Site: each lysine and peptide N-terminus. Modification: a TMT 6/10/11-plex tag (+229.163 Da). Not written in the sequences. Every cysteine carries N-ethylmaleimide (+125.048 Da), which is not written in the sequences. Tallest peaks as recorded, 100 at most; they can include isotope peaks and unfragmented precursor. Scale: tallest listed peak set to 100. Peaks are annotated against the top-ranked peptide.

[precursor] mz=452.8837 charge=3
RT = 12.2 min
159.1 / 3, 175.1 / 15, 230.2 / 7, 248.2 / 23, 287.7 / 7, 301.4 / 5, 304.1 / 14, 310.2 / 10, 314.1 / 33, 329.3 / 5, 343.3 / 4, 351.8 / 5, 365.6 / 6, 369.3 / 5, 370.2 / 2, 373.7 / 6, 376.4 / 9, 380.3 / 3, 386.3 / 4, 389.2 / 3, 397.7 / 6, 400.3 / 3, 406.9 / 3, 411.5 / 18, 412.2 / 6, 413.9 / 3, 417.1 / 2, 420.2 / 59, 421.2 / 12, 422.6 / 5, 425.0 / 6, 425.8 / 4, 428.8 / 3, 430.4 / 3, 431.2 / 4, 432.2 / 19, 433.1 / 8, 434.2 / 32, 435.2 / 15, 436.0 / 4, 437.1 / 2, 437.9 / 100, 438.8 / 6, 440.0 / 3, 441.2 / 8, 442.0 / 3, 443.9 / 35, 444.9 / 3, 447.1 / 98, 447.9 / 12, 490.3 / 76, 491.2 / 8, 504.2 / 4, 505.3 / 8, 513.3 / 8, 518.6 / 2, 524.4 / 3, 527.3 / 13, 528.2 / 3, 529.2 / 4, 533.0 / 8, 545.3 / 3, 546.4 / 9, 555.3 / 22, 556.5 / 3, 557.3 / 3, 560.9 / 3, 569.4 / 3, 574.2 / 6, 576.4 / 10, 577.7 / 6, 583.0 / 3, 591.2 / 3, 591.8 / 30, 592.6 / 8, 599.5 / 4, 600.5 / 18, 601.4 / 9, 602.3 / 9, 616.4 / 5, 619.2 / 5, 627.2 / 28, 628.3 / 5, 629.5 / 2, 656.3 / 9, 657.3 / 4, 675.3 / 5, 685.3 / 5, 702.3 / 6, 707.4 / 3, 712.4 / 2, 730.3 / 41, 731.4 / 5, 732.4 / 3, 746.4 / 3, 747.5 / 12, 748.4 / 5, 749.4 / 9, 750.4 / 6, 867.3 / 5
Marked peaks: 175.1 y1, 304.1 y2, 490.3 y3, 627.2 y4, 314.1 y4++, 545.3 b2, 730.3 b4, 867.3 b5, 434.2 b5++, 591.8 b7++, 441.2 y7-H2O++, 527.3 b6++ or b2-H2O, 447.1 precursor-H2O+++, 159.1 immonium W, 491.2 y3 isotope, 628.3 y4 isotope, 731.4 b4 isotope
Putative IDs:
1) CSGQHWER, 99%
Mods: only the fixed ones
Calculated mass: 1355.6244 Da
Error: +3.6 ppm
Explained intensity: 38%
Cleavages seen: 5 of 7
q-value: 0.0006
Protein match: Stromal cell-derived factor 2-like protein 1 (Sdf2l1, Q9ESP1)
Position in protein: 149-156
Measured neutral mass: 1355.629 Da
Stretches of unproven order: C1-S2, G3-Q4

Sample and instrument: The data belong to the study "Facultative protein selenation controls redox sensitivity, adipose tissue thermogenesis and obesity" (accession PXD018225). Origin (species): Mus musculus. Proteins were subjected to digestion with trypsin. Which instrument and fragmentation? LTQ Orbitrap Velos and CID. Fragment tolerance: 0.5 m/z.